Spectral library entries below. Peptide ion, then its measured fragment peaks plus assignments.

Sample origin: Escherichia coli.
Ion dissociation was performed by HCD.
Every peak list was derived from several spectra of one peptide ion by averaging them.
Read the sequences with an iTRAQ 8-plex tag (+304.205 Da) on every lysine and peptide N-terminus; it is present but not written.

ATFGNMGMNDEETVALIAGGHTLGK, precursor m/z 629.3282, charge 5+
101.07 20
102.06 31 imm(E)
104.05 82 imm(M)
110.07 54 imm(H)
130.07 16
136.08 19
139.09 19
141.09 14
141.10 20
143.10 25
145.10 30
145.11 18
147.11 26
149.12 18
157.13 25 internal-AL-CO
159.09 18
161.08 13
166.10 23
173.13 13
175.12 17
185.13 19 internal-AL
201.18 59
203.18 18
205.19 25
219.19 69
221.20 21
223.20 23
230.08 15 internal-ND
259.09 22 internal-EE
305.21 42 intact tag
323.22 24
376.25 63 b1
418.30 53
421.26 14 y5-H2O++
451.32 100 y1
459.29 32 b2-H2O
477.30 42 b2
478.29 18 y7-H2O++
487.29 20 y7++
505.30 16
508.34 72 y2
513.81 17 y8-H2O++
517.37 93
522.81 58 y8++
564.40 28
576.33 47
579.35 42 y9++
598.38 23
604.38 23
609.39 22
621.43 29 y3
624.37 30 b3
635.90 19 y10++
636.40 19 y10++ iso1
669.85 16
671.42 26 y11++
681.39 21 b4
689.42 18
717.45 20
722.48 35 y4
795.43 82 b5
817.48 16
983.50 30 b7
1044.61 20 y8
Reliability: 99%

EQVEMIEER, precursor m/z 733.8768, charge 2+
102.06 11 imm(E)
104.05 11 imm(M)
110.07 12
139.09 15
141.09 10
141.10 10
143.10 17
145.10 19
145.11 12
147.11 18
149.12 15
157.10 11
158.09 21 y1-NH3
159.10 10
160.09 10
161.11 7
162.10 7
163.10 21
163.11 12
165.12 11
166.10 40
175.12 100 y1
201.18 61
203.18 20
205.19 26
219.19 34
221.20 11
223.20 12
229.12 7 internal-VE
269.12 9
287.13 10 y2-NH3
304.16 68 y2
305.21 16 intact tag
322.19 11
344.13 7
398.17 9
406.26 9 a1
418.30 14
433.20 9 y3
433.26 9
434.25 53 b1
451.32 9
546.29 8 y4
562.31 29 b2
661.38 13 b3
677.33 22 y5
790.42 32 b4
806.37 19 y6
905.44 15 y7
921.46 22 b5
1015.49 7 y8-H2O
1016.48 10 y8-NH3
1033.50 31 y8
1047.54 7
1048.54 7
1144.54 11
1161.65 10
1162.54 77
1248.56 14
1318.64 11
1320.65 12
1322.65 14
1324.65 21
1326.66 14
Reliability: 99%

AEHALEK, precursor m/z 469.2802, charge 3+
102.06 3 imm(E)
110.07 100 imm(H)
129.10 2
139.09 4
141.09 4
141.10 3
143.10 4
145.10 5
145.11 4
147.11 7
149.12 4
153.11 6
157.10 3
157.13 4
158.08 2
158.09 2
159.11 4
160.09 4
161.11 4
162.10 3
163.10 9
163.11 5
165.12 5
166.10 17
175.12 11
181.11 2 internal-HA-CO
201.18 17
203.18 8
205.19 7
209.10 3 internal-HA
219.19 11
221.10 2
221.20 5
223.20 5
267.11 2 internal-EH
298.68 2
305.21 6 intact tag
307.68 8
319.71 2
321.18 2
321.68 42 b3++
323.22 4
343.20 3
357.20 11 b4++
376.25 19 b1
417.26 2
433.31 2 y1-H2O
437.78 2
438.29 49
451.32 11 y1
452.25 2
477.30 7 a2
504.29 2
505.29 40 b2
562.35 3 y2-H2O
571.36 7
580.36 7 y2
614.36 2 a3
642.35 3 b3
693.45 6 y3
731.47 2
733.46 2
735.47 2
764.48 3 y4
Reliability: 99%